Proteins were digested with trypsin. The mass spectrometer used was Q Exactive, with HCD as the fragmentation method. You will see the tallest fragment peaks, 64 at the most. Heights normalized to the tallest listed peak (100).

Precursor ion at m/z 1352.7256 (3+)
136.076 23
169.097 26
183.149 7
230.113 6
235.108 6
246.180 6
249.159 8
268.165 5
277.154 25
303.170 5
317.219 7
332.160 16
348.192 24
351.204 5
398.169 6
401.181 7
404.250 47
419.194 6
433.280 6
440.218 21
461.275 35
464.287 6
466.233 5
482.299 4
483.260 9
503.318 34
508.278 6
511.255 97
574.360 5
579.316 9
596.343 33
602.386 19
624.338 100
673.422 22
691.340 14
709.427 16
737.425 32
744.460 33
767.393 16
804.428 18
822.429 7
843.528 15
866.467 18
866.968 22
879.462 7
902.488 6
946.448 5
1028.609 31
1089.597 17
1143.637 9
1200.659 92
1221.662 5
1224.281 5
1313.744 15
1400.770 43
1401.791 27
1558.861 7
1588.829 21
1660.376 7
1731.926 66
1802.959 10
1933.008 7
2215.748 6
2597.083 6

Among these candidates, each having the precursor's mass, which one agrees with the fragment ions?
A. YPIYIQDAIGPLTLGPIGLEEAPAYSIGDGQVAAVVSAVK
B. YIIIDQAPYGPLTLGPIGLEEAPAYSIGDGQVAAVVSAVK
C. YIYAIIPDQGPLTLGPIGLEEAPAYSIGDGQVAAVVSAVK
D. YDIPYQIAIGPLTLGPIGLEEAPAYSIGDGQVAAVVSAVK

Candidate C.

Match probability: 99%
Peak labels: 624.34 b5, 511.26 b4, 1200.66 y13, 1731.93 y18, 404.25 y4, 1400.77 y15, 461.28 internal IYAI, 503.32 y5, 596.34 a5, 744.46 y8, 737.43 b6, 1028.61 y11, 169.10 internal AP, 277.15 b2, 348.19 internal IYA, 136.08 immonium Y, 673.42 y7, 866.97 y18++ isotope, 440.22 b3, 602.39 y6, 866.47 y18++, 709.43 a6, 332.16 internal PAY, 1313.74 y14, 843.53 y9, 1802.96 y19, 483.26 a4, 1143.64 y12, 249.16 a2, 317.22 y3, 1558.86 b14, 1660.38 y34++, 398.17 internal PDQG, 246.18 y2, 235.11 internal YA, 419.19 internal PAYS, 268.17 internal GPL, 482.30 internal PLTLG